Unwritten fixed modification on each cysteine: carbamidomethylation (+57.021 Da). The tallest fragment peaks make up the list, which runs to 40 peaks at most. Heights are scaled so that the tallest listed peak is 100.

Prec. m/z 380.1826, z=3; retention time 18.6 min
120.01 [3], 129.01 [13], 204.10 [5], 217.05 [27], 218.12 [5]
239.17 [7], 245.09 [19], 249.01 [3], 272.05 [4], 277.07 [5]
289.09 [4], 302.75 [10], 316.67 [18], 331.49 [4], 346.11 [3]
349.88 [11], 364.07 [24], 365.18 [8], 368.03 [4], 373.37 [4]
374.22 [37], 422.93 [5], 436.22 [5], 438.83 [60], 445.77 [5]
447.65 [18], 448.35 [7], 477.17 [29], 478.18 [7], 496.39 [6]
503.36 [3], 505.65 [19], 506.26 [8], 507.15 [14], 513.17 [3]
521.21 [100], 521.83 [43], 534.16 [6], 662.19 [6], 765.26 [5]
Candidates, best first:
* PFKCEICGK, 0.60
* PFECKICGK, 0.25
* another sequence or form, 0.15
More than one peptide fits the precursor and some of the fragments.
Annotation (best match): 120.01 is Imm-F, 129.01 is y1-H2O, 204.10 is y2, 217.05 is a2, 239.17 is y4^2+, 245.09 is b2, 331.49 is b5^2+, 346.11 is y3-H2O, 364.07 is y3, 365.18 is y3 M+1, 374.22 is parent-H2O^3+, 438.83 is y7-H2O^2+, 447.65 is y7^2+, 477.17 is y4, 478.18 is y4 M+1, 521.21 is y8^2+, 662.19 is b5

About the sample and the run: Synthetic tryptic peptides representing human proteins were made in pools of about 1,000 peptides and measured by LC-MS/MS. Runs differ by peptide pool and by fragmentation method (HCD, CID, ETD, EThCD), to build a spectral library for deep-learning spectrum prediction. Recorded for this sample: run type: standard; material: synthetic tryptic peptide pool. These are CID spectra acquired on Orbitrap Fusion ETD. Fragment m/z values are accurate only to about 0.5. These are synthetic peptides, not a digest.